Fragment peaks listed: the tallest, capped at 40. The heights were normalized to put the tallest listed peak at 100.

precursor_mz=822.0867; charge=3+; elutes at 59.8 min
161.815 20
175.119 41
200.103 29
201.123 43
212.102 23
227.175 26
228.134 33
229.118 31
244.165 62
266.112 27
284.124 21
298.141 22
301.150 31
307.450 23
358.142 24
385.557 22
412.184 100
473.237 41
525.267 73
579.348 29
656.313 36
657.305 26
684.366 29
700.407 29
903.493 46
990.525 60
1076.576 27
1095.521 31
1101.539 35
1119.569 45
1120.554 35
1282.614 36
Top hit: [Gln->pyro-Glu]-QTAQLMYQTALLESGFLLNDPK 0.90
Cleavages seen: 9 of 21; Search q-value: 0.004; Precursor neutral mass: 2463.238 Da; Order taken from the database: Q1-A3, Y7-L12, G15-L18, N19-D20, P21-K22
Peak annotations: y2 +PK at 244.165, y4 +ND at 473.237, y8 at 903.493, y9 +S at 990.525, y10 +E at 1119.569, b3 +[Gln->pyro-Glu]-QTA at 284.124, b4 +Q at 412.184, b5 +L at 525.267, b6 +M at 656.313, b3-18 at 266.112, int AQ at 200.103, int LL at 227.175, int LN at 228.134, int TAQ at 301.150

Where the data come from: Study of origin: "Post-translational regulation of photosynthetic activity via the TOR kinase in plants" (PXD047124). The sample was prepared from Nicotiana benthamiana. Protein cleavage by trypsin. The spectra come from Q Exactive, and fragmentation was by HCD.